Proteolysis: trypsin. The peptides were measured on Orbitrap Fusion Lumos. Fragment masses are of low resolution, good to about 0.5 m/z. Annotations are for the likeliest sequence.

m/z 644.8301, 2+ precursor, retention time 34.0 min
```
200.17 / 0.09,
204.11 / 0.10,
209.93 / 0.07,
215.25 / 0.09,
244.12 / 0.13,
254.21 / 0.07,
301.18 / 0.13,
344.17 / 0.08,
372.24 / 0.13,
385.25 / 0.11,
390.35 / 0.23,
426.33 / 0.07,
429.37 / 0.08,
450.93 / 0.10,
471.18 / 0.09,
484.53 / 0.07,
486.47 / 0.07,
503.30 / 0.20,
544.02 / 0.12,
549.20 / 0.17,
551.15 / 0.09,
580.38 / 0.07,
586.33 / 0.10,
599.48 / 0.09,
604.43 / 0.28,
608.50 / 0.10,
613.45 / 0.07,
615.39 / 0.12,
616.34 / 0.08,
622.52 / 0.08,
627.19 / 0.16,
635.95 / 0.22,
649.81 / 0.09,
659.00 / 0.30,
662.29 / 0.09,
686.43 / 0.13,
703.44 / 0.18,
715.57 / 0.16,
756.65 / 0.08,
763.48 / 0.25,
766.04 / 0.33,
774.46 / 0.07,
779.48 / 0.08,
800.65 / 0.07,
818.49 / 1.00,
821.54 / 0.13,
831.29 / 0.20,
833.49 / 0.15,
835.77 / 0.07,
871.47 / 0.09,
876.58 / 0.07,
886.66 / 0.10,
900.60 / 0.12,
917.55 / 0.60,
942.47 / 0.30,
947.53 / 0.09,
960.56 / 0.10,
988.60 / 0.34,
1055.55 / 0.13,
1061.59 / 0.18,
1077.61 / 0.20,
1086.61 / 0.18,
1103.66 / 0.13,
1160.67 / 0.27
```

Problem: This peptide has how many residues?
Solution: The peptide is 13 residues long.

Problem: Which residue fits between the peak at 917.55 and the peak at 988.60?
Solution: The two peaks differ by 71.05; this matches alanine (A), residue mass 71.04.

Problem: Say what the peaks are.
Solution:
204.11 y2
390.35 y3
503.30 y4
604.43 y5
703.44 y6
818.49 y7
917.55 y8
988.60 y9
1103.66 y10
1160.67 y11
301.18 b4
372.24 b5
471.18 b6
586.33 b7
686.43 y6-NH3
1086.61 y10-NH3
344.17 a5
871.47 a10
635.95 p-H2O²⁺

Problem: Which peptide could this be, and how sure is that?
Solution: GAGDAVDVTLWGK (prob. 99%)